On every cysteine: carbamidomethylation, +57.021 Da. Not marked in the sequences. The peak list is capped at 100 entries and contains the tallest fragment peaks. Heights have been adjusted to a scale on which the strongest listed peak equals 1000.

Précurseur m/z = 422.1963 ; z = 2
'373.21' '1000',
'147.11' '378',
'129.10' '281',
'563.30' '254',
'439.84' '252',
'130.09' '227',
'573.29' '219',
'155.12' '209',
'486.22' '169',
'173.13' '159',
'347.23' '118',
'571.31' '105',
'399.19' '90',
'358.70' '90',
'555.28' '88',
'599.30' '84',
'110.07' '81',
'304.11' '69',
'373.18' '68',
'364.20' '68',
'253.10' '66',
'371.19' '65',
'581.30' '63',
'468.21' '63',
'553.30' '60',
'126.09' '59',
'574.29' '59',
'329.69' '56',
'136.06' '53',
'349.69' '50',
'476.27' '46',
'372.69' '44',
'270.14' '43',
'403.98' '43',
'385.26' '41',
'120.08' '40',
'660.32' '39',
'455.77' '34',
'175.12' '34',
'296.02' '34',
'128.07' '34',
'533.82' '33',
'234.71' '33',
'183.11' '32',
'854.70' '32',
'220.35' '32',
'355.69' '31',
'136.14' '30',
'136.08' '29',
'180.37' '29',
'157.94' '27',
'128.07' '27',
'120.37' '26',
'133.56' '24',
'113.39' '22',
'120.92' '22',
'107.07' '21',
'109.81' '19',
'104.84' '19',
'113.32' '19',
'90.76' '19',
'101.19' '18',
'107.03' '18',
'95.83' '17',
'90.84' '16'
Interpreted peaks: 147.11 -> y1 +K, 347.23 -> y3 +SI, 476.27 -> y4 +E, 563.30 -> y5 +S, 129.10 -> y1-H2O, 130.09 -> y1-NH3, 329.69 -> y6-H2O 2+, 183.11 -> b2-H3PO4, 270.14 -> b3-H3PO4, 399.19 -> b4-H3PO4, 486.22 -> b5-H3PO4, 599.30 -> b6-H3PO4, 253.10 -> a2, 373.21 -> precursor-H3PO4 2+, 304.11 -> int SES
Possible peptides:
1. S[Phospho]LSESIK, very high
Modified residues: phosphorylation on S1 | Molecular formula: C32H59N8O16P | Error: -0.7 ppm | Cleavages seen: 4 of 6 | Order not shown by the fragments: S1-L2, S5-I6

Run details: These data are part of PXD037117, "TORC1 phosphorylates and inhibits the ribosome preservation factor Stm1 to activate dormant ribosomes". Species listed for the study: Saccharomyces cerevisiae and Homo sapiens. Recorded for this sample: extract: phosphopeptides (Fe(III)-IMAC enrichment). Data acquired on Orbitrap Fusion Lumos.